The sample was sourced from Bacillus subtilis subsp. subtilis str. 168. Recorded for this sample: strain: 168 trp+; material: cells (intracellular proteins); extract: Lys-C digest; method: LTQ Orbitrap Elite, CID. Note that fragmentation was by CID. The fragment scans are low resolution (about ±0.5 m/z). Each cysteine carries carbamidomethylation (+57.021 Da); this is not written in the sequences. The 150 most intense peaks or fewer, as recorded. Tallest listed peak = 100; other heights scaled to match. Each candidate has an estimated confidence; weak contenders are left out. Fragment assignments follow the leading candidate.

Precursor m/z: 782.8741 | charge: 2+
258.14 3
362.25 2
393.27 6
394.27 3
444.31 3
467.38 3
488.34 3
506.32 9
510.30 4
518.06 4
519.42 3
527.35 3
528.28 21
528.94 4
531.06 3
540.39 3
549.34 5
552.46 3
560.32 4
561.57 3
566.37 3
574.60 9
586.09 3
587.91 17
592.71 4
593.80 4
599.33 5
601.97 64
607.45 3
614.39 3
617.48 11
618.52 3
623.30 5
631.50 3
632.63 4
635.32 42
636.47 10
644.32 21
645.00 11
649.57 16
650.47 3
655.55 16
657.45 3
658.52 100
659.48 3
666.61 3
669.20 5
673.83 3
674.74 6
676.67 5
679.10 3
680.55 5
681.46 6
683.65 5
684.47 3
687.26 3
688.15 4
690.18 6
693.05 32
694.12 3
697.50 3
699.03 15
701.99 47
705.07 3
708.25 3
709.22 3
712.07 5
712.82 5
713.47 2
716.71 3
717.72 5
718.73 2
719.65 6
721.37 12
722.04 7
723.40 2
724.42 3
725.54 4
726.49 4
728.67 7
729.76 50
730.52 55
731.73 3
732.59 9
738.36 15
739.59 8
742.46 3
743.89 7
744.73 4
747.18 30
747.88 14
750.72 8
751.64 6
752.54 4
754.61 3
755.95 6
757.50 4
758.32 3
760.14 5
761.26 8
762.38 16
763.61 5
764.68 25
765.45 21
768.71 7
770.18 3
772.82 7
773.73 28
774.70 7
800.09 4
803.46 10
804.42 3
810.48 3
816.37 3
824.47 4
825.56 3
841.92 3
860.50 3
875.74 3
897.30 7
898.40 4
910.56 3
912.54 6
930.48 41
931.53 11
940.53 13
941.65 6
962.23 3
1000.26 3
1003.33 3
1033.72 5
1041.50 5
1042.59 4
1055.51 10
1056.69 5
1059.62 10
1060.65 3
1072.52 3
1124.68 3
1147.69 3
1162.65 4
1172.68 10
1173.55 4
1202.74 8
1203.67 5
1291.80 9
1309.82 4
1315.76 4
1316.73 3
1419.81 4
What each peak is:
b4: 393.27
b5-H2O: 488.34
b5: 506.32
y5: 510.30
b10++: 528.28
b11++: 601.97
b6-H2O: 617.48
b6-H2O 13C: 618.52
b6: 635.32
b6 13C: 636.47
y12++: 655.55
b12++: 658.52
b13-H2O++: 693.05
y13++: 699.03
b13++: 701.99
b14++: 730.52
b7: 732.59
y14-H2O++: 738.36
y7: 762.38
p-H2O++: 773.73
b8: 803.46
b8 13C: 804.42
y9: 930.48
y9 13C: 931.53
b9: 940.53
b9 13C: 941.65
y10-H2O: 1041.50
y10-H2O 13C: 1042.59
b10: 1055.51
b10 13C: 1056.69
y10: 1059.62
y10 13C: 1060.65
y11: 1172.68
y11 13C: 1173.55
b11: 1202.74
b11 13C: 1203.67
b12: 1315.76
b12 13C: 1316.73
First choice: APSHLEPAHDFISGS
How sure: 99%
Mods: none
Formula: C69H101N19O23
Share of listed intensity explained: 51%
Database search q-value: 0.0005
Specificity: one end was not made by the enzyme
Order not fixed by the main ion series: A1-P2